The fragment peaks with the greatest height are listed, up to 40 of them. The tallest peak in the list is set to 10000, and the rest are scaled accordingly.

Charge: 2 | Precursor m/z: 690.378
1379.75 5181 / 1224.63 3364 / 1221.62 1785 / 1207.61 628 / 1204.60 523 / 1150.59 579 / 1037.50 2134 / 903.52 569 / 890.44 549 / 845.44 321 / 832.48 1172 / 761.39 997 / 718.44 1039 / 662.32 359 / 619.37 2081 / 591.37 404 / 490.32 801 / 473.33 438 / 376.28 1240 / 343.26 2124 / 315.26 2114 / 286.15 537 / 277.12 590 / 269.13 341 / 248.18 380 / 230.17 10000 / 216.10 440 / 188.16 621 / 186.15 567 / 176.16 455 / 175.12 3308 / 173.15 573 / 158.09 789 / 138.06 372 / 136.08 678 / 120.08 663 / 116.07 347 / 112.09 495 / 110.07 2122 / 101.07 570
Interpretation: (tmt)-IFEVNASSQR
Certainty: 99%
Runners-up: nothing close
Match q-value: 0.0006
Protein: ATPase family AAA domain-containing protein 5 (ATAD5, Q96QE3)
Location: 1153-1162
Protein's organism: Homo sapiens
Identified fragments: 230.17 -> cleaved tag; 1379.75 -> parent+; 175.12 -> y(1)+; 1037.50 -> y(9)+; 343.26 -> b(1)+; 315.26 -> a(1)+; 619.37 -> b(3)+; 832.48 -> b(5)+; 718.44 -> b(4)+; 761.39 -> y(7)+; 490.32 -> b(2)+; 158.09 -> y(1)-NH3+; 120.08 -> F immonium; 101.07 -> Q immonium; 903.52 -> b(6)+; 890.44 -> y(8)+; 286.15 -> y(2)-NH3+; 112.09 -> R-NH3 immonium; 591.37 -> a(3)+; 662.32 -> y(6)+

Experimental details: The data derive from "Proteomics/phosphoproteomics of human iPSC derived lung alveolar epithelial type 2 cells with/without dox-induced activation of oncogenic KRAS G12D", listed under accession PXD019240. The material is from Homo sapiens. The sample: strain: iPSC line with NKX2-1 GFP and SFTPC tdTomato reporters; material: iPSC-derived alveolar epithelial type 2 cells; genotype: doxycycline-inducible KRAS G12D in AAVS1; extract: whole proteome; tmt mix: doxycycline vs vehicle. Peptides were produced with trypsin as the protease. MS instrument: Q Exactive HF-X. Note that fragments of known charge are reported as if singly charged.